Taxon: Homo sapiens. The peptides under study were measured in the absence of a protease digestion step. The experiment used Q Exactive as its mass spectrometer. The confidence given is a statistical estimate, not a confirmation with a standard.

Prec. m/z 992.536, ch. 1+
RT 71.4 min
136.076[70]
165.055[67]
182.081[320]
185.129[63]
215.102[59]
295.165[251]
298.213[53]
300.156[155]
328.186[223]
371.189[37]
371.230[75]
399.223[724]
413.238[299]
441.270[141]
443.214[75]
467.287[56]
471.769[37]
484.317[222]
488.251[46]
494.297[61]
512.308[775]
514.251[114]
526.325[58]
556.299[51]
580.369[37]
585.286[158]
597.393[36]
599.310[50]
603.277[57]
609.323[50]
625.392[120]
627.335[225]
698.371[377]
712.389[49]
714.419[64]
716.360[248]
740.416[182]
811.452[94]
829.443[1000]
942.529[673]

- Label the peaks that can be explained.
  {"182.081": "y_1 +Y", "185.129": "b_2 +IA", "298.213": "b_3 +I", "413.238": "b_4 +D", "512.308": "b_5 +V", "625.392": "b_6 +I", "740.416": "b_7 +D", "811.452": "b_8 +A", "494.297": "b_5-H2O", "597.393": "a_6", "300.156": "AID internal", "328.186": "IDV internal", "399.223": "AIDV internal", "441.270": "IDVI internal", "443.214": "DVID internal", "136.076": "immonium Y"}

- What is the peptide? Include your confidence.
  IAIDVIDAY
How sure: 98%